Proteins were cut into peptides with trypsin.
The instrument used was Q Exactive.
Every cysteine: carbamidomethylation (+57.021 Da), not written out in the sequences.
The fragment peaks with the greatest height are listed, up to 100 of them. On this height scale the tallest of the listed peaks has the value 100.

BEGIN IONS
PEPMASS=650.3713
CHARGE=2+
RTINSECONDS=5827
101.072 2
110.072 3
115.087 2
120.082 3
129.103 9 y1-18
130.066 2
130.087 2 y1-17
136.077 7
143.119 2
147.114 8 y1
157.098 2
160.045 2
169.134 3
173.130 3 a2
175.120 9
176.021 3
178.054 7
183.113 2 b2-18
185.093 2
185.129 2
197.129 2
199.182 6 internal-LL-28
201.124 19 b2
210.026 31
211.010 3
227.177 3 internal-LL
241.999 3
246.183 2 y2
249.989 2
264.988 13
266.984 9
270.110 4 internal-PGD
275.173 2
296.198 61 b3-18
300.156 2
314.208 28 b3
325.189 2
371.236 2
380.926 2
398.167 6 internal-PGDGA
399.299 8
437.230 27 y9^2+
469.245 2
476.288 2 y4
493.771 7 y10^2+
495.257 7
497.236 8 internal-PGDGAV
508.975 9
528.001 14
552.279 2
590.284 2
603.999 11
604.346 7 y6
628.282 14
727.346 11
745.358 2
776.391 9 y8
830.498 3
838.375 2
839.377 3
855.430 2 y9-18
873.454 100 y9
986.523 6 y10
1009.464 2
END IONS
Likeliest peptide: LSLLPGDGAVMVK, probability 99%
Elemental formula: C58H102N14O17S; Intensity explained: 60%; Bond coverage: 8 of 12; Measured neutral mass: 1298.728 Da